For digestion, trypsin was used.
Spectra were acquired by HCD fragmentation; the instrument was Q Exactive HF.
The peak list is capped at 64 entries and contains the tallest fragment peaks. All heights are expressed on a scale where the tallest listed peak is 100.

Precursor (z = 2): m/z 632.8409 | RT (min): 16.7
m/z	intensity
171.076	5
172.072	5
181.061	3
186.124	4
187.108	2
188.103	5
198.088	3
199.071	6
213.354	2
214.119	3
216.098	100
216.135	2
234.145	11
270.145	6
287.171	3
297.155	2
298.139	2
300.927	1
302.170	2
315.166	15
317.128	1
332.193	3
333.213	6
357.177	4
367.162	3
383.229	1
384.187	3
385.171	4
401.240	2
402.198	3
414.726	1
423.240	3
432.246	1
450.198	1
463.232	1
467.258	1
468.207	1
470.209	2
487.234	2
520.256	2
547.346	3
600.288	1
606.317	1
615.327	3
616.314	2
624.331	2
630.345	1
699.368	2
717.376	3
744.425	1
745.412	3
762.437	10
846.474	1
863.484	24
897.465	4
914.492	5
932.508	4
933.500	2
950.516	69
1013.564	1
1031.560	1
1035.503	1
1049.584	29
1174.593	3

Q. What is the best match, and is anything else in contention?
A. TNVSTQSK[+86.0368]VSK
Probability: 90%

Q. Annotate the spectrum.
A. {"int NV-CO": 186.124, "int VS": 187.108, "a2+": 188.103, "b2-H2O+": 198.088, "b2-NH3+": 199.071, "int NV": 214.119, "b2+": 216.098, "y2-H2O+": 216.135, "y2+": 234.145, "a3+": 287.171, "b3-H2O+": 297.155, "b3-NH3+": 298.139, "int SK[+86.0368]": 302.170, "b3+": 315.166, "y3+": 333.213, "int SK[+86.0368]V-H2O": 383.229, "b4-H2O+": 384.187, "b4-NH3+": 385.171, "int SK[+86.0368]V": 401.240, "b4+": 402.198, "y7-H2O++": 423.240, "y7++": 432.246, "y4+": 547.346, "precursor-NH3++": 624.331, "y6-H2O+": 744.425, "y6-NH3+": 745.412, "y6+": 762.437, "y7+": 863.484, "y8-H2O+": 932.508, "y8+": 950.516, "y9+": 1049.584}

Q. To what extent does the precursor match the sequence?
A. Computed m/z 632.8408, giving +0.2 ppm error.

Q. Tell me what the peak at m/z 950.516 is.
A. m/z 950.516 is identified as y8+, representing the last 8 residues (STQSKVSK), charge 1+.